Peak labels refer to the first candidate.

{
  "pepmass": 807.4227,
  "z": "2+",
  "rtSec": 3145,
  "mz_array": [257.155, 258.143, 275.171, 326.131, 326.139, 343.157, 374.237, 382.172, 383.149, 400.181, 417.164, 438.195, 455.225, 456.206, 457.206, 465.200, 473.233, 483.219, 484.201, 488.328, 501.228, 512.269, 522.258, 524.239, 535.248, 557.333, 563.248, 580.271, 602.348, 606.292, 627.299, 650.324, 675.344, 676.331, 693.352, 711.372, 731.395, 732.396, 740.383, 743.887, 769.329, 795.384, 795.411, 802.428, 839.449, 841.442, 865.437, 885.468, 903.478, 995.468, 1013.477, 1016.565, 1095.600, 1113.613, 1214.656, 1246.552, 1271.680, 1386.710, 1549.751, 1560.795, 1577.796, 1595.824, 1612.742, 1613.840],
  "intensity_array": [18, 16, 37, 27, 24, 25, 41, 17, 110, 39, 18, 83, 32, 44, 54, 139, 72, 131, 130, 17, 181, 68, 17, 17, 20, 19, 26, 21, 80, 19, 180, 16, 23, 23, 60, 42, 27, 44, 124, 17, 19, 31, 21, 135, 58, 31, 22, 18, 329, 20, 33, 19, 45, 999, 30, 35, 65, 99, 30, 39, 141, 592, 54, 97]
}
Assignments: y2-NH3 at 258.14, y2 at 275.17, b3-NH3 at 326.13, b3 at 343.16, y3 at 374.24, b4-H2O at 382.17, b4-NH3 at 383.15, b4 at 400.18, a5 at 473.23, b5-H2O at 483.22, b5-NH3 at 484.20, b5 at 501.23, internal-PLTAE at 512.27, b6-H2O at 580.27, y5 at 602.35, internal-PLTAED at 627.30, b7-H2O at 693.35, b7 at 711.37, y6 at 731.40, b8-NH3 at 795.38, y7 at 802.43, b9-H2O at 865.44, y8-H2O at 885.47, y8 at 903.48, b10-NH3 at 995.47, y9 at 1016.57, y10-H2O at 1095.60, y10 at 1113.61, y11 at 1214.66, y12 at 1271.68, y13 at 1386.71, precursor at 1613.84
Leading candidate: QVDGTPLTAEDIVQK
P(correct): 99%
Modified residues: none
Monoisotopic mass: 1612.8308 Da
Intensity explained: 63%
Bond coverage: 11 of 14
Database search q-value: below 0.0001
Observed mass: 1612.831 Da
Order taken from the database: Q1-V2, D11-I12, Q14-K15

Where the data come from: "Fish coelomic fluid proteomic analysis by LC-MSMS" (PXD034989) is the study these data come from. The digestion used trypsin. Spectra were acquired on timsTOF Pro.